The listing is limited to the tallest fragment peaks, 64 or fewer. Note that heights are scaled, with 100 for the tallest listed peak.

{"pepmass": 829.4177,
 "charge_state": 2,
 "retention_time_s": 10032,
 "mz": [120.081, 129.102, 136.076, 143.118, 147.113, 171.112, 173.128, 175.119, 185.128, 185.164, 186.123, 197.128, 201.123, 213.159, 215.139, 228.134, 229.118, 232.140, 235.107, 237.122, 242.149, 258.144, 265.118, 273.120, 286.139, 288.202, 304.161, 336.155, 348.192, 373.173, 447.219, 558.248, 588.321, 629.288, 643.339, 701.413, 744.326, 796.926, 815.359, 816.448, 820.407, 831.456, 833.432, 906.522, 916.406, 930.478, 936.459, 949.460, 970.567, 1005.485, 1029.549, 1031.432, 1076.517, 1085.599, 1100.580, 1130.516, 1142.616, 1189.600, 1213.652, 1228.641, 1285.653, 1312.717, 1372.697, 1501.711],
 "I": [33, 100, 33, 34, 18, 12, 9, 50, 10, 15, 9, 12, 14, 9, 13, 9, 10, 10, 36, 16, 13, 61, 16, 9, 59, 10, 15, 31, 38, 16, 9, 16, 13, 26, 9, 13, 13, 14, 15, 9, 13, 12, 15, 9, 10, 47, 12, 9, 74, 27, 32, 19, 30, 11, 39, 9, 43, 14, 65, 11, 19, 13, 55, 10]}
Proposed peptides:
1. (+57.02)-VESGQAVNDLNWLR (70%)
2. VE(+57.02)SGQAVNDLNWLR (20%)
Precursor neutral mass: 1656.821 Da
Identified fragments under the best match: 129.102 -> a1 | 143.118 -> internal AV-CO | 171.112 -> internal AV | 175.119 -> y1 | 201.123 -> internal DL-CO | 228.134 -> internal LN | 229.118 -> internal DL | 258.144 -> a2 | 273.120 -> internal SGQ | 286.139 -> b2 | 288.202 -> y2 | 373.173 -> b3 | 558.248 -> b5 | 588.321 -> y4 | 629.288 -> b6 | 643.339 -> y11++ | 701.413 -> y5 | 816.448 -> y6 | 820.407 -> prec-H2O++ | 930.478 -> y7 | 1029.549 -> y8 | 1100.580 -> y9 | 1228.641 -> y10 | 1285.653 -> y11 | 1372.697 -> y12 | 1501.711 -> y13

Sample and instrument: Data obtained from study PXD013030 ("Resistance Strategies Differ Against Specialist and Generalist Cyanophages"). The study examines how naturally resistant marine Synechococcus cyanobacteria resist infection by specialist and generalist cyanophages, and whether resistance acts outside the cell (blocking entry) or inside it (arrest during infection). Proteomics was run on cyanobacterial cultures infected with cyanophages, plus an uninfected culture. Sample conditions: organism: Synechococcus; treatment: uninfected. Digested with trypsin. These are HCD spectra acquired on Q Exactive.